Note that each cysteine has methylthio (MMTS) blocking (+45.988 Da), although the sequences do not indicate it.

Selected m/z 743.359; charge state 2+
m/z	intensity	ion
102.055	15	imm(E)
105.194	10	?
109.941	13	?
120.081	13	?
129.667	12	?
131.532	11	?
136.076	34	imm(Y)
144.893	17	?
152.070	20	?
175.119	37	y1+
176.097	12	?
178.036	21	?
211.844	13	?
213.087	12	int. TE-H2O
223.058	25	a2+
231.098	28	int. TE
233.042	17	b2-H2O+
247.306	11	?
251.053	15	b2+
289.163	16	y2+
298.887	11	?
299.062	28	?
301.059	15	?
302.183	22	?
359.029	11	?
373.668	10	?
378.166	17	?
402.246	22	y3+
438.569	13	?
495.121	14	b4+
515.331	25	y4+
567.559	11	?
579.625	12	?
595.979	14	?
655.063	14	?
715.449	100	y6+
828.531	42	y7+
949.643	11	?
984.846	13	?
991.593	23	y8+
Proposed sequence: CTEDYLSLILNR
How sure: very strong, 99%
Close rivals: nothing close
Modified residues: only the fixed ones | Explained intensity: 54% | Cleavages seen: 8 of 11 | Species: Bos taurus | Precursor neutral mass: 1484.703 Da | Cleavage: one end was not made by the enzyme | Residues the ladder does not order: C1-T2, E3-D4, S7-L8

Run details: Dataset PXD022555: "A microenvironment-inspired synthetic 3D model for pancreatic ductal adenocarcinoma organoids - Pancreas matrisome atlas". Sample origin: Mus musculus. ECM proteins solubilised in urea/SDS, reduced (TCEP), alkylated (MMTS), deglycosylated (PNGaseF), S-Trap trypsin digestion, C18 desalting; nano-LC C18 70 min gradient, Q Exactive HF-X data-dependent MS2, label-free quantification, repeated injections. Conditions of this sample: strain: C57BL/6; material: pancreas; health: normal; extract: extracellular matrix proteins. Proteins were cut into peptides with trypsin. Note that the instrument was Q Exactive HF-X.